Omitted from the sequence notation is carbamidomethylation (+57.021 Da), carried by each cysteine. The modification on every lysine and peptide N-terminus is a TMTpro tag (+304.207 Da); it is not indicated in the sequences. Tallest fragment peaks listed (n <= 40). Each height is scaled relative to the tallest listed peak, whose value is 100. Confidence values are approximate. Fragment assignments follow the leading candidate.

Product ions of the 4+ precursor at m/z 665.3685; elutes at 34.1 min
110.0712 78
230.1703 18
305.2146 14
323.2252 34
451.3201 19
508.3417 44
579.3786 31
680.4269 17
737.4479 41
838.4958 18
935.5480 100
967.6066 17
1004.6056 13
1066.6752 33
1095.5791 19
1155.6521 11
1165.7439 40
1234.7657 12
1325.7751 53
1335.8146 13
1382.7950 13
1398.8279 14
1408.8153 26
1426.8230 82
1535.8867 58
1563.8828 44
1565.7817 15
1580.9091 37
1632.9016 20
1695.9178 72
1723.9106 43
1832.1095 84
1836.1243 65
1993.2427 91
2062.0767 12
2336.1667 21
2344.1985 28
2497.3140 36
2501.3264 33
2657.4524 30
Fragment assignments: 451.3201: y1 +K | 508.3417: y2 +G | 579.3786: y3 +A | 680.4269: y4 +T | 737.4479: y5 +G | 838.4958: y6 +T | 935.5480: y7 +P | 1095.5791: y8 +C | 967.6066: b3 +TKE | 1066.6752: b4 +V | 1165.7439: b5 +V | 1325.7751: b6 +C | 1426.8230: b7 +T | 1563.8828: b8 +H | 1723.9106: b9 +C | 1408.8153: b7-H2O | 2062.0767: b13-H2O | 1398.8279: a7 | 1535.8867: a8 | 1695.9178: a9 | 110.0712: imm(H) | 305.2146: intact tag
Ranking:
  TKEVVCTHCPTGTAGK, probability 99%
Modifications: only the fixed ones
Molecular formula: C95[13C]21H195N25[15N]6O34S2
Backbone bonds with an ion: 13 of 15
Residues the ladder does not order: T1-E3

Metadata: Derived from Rattus norvegicus. Sample conditions: material: hippocampus; time: aged (70 weeks old at start); tmt mix: ethanol gavage and water gavage rats; fraction: 9. The protein sample was treated with trypsin for digestion. Data were collected on Q Exactive HF.